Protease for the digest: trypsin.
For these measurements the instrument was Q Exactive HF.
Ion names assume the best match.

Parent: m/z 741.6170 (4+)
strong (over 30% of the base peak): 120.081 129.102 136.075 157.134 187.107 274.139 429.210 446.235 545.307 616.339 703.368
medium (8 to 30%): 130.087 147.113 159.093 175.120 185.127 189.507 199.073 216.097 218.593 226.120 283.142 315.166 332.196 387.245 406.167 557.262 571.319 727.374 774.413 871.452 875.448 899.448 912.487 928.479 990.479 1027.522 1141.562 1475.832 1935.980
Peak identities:
- y1 +K, 147.113
- y3 +NA, 332.196
- y4 +N, 446.235
- y5 +V, 545.307
- y6 +A, 616.339
- y7 +S, 703.368
- y8 +A, 774.413
- y9 +T, 875.448
- y10 +D, 990.479
- b2 +AI, 185.127
- b9, 899.448
- b10 +Q, 1027.522
- b11 +N, 1141.562
- y1-H2O, 129.102
- y1-NH3, 130.087
- y3-NH3, 315.166
- y4-NH3, 429.210
- a2, 157.134
- int. VS, 187.107
- int. SGA, 216.097
- Y immonium, 136.075
ID: AIGDARDSLQNYQGGVSGAIDTASAVNNAK
Certainty: 0.90
Competing matches: none in contention
Calculated monoisotopic mass: 2962.4381 Da | Share of listed intensity explained: 66% | Cleavages seen: 13 of 29 | From protein: Hydrophobic surface binding protein A (NFIA_004090, A1DK14) | Protein positions: 36-65 | Precursor neutral mass: 2962.439 Da | Residues whose order the peaks leave open: A1-I2, G3-L9, Y12-I20, N28-A29